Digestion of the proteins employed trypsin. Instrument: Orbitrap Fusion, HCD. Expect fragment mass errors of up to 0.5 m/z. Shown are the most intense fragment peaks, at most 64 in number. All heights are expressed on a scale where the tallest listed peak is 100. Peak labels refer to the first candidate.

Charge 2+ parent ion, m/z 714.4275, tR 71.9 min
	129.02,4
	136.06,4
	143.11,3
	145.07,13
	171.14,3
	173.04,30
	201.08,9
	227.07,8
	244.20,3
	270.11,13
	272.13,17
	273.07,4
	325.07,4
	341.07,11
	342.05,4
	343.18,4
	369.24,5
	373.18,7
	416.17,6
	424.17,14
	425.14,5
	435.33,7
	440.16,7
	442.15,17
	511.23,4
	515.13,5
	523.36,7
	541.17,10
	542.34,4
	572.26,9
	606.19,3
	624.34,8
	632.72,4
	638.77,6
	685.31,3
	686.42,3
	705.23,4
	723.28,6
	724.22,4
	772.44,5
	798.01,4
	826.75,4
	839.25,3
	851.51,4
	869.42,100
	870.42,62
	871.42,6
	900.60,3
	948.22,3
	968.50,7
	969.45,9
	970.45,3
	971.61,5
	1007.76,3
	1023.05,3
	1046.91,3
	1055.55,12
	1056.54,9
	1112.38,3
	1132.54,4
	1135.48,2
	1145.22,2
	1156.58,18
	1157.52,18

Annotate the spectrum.
129.02 = y1-H2O; 145.07 = a2; 173.04 = b2; 244.20 = a3; 272.13 = b3; 341.07 = y3-H2O; 343.18 = y7++; 373.18 = b4; 416.17 = y4; 435.33 = y9++; 442.15 = b5-H2O; 515.13 = y5; 541.17 = b6-H2O; 542.34 = b6-H2O iso1; 572.26 = y6; 685.31 = y7; 772.44 = y8; 851.51 = y9-H2O; 869.42 = y9; 870.42 = y9 iso1; 968.50 = y10; 1055.55 = y11; 1056.54 = y11 iso1; 1156.58 = y12

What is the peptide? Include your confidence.
TAVTSVPSIGVGIVK
Reliability: 99%